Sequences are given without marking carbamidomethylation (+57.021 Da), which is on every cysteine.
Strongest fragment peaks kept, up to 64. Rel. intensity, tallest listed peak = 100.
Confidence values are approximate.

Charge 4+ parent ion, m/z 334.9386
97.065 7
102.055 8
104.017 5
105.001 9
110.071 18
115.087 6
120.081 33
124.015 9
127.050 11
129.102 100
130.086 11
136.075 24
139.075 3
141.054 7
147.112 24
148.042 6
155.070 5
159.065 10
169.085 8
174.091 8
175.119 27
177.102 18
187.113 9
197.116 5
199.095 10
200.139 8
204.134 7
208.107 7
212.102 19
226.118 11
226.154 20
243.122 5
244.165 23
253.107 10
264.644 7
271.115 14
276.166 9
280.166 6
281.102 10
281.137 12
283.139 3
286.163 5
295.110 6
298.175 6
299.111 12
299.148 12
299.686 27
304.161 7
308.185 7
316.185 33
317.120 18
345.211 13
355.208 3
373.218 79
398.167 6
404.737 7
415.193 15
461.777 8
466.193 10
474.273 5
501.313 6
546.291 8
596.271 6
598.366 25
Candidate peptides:
- GDKNPNIPKPTR (99%)
Mods: none
Chemical formula: C57H97N19O18
Error: -0.5 ppm
Intensity explained: 28%
Protein match: Carnitine O-palmitoyltransferase 1, liver isoform (Cpt1a, P97742)
Position in protein: 506-517
Organism: Mus musculus
Observed mass: 1335.725 Da
Labelled peaks:
- y1, 175.119
- y3(2+), 187.113
- b4-18(2+), 199.095
- y2, 276.166
- b3-18, 283.139
- y5(2+), 299.686
- y8(3+), 308.185
- y3-18, 355.208
- y3, 373.218
- b4-17, 398.167
- y7-17(2+), 404.737
- b4, 415.193
- y8(2+), 461.777
- y4, 501.313
- y5, 598.366

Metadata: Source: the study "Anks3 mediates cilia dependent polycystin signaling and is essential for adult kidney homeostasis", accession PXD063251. Organism: Mus musculus. Conditions of this sample: strain: Pkd1 flox/flox; Pax8rtTA; TetOCre; material: primary kidney cell culture; extract: anti-Anks3 immunoprecipitate, 75 kDa gel band. Enzymatic digestion was performed using trypsin. The instrument was Q Exactive Plus.